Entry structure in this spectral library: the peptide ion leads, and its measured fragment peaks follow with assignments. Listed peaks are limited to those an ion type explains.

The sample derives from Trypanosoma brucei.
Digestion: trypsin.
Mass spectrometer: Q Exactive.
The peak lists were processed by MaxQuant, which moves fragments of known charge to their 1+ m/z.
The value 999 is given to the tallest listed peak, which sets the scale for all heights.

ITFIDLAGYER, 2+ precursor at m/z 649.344
#1 120.08 <999> (Imm-F)
#2 136.08 <521> (Imm-Y)
#3 823.39 <441> (y7)
#4 708.37 <305> (y6)
#5 197.13 <155> (b2-H2O)
#6 1083.54 <152> (y9)
#7 187.14 <141> (a2)
#8 102.06 <112> (Imm-E)
#9 595.28 <99> (y5)
#10 936.47 <91> (y8)
#11 215.14 <87> (b2)
#12 175.12 <62> (y1)
#13 233.16 <55> (int FI-CO)
#14 344.20 <49> (b3-H2O)
#15 524.25 <44> (y4)
#16 376.19 <42> (int FID)
#17 342.20 <34> (int IDL)
#18 1184.59 <32> (y10)
#19 261.16 <29> (int FI)
Estimated confidence: confident, 99%